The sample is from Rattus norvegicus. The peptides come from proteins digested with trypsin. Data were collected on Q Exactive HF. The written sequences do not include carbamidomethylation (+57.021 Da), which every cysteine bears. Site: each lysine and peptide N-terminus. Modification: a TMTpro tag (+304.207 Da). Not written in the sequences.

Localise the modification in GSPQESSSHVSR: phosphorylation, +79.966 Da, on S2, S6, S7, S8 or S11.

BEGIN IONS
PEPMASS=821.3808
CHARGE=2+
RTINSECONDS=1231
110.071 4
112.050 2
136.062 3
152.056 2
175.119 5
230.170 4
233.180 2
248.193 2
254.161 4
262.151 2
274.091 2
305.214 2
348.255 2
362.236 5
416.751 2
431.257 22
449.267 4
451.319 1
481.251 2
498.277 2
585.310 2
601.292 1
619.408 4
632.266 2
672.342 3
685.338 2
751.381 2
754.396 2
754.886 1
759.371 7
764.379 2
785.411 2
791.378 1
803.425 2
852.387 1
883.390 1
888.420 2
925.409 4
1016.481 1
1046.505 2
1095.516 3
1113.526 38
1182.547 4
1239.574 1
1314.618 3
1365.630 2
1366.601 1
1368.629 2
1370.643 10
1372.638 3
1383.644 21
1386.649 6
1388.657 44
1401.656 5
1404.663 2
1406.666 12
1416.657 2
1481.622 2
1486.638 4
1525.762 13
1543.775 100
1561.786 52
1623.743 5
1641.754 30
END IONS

The peptide is GS[Phospho]PQESSSHVSR; the site is S2. The ions y7+ at 759.371, y8+ at 888.420 and y10+ at 1113.526 fit S2 and not S6. Ion(s) y6+ at 672.342, y7+ at 759.371 and y10+ at 1113.526: match for S2, no match for S7. The ions y6+ at 672.342, y7+ at 759.371 and y10+ at 1113.526 fit S2 and not S8.

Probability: 99%
Fragment annotation: 110.071 Imm-H | 175.119 y1+ | 262.151 y2+ | 305.214 intact tag | 362.236 b1+ | 431.257 b2-H3PO4+ | 481.251 y4-NH3+ | 498.277 y4+ | 585.310 y5+ | 632.266 b9-H2O++ | 672.342 y6+ | 685.338 b11-H3PO4++ | 759.371 y7+ | 785.411 b5-H3PO4+ | 883.390 b5+ | 888.420 y8+ | 1016.481 y9+ | 1046.505 b8-H3PO4+ | 1095.516 y10-H2O+ | 1113.526 y10+ | 1182.547 y11-H3PO4+ | 1641.754 precursor+